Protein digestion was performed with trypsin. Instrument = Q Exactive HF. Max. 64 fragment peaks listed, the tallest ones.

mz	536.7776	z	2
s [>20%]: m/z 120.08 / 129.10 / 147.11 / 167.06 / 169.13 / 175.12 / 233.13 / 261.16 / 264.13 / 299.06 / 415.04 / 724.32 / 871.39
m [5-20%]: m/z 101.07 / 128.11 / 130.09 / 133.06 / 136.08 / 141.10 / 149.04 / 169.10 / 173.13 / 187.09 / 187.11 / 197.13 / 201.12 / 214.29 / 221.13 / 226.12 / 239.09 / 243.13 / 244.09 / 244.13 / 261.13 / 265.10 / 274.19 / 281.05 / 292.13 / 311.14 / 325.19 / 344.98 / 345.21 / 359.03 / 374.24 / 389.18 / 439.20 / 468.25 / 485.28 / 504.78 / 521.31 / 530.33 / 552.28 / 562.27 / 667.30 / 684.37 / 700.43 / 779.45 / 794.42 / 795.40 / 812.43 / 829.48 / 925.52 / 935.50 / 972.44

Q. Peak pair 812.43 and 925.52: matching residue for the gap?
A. That is a gap of 113.09, so it matches leucine or isoleucine (L/I) (residue mass 113.08).

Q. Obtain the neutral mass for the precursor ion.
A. 1071.541 Da, which is the difference m/z − 1.00728 multiplied by 2.

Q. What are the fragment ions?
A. 233.13 -> a2; 120.08 -> imm(F); 261.16 -> y2; 129.10 -> y1-H2O; 147.11 -> y1; 684.37 -> y5; 521.31 -> y4; 136.08 -> imm(Y); 812.43 -> y6; 374.24 -> y3; 795.40 -> y6-NH3; 130.09 -> y1-NH3; 261.13 -> b2; 389.18 -> b3; 552.28 -> int(LQYF); 439.20 -> int(QYF); 325.19 -> b3-CH4SO; 244.13 -> y2-NH3; 504.78 -> prec-CH4SO^2; 197.13 -> b2-CH4SO; 101.07 -> imm(Q); 925.52 -> y7

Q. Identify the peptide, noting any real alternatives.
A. M(ox)LQYFINK 0.99

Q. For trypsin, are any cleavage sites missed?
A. None present.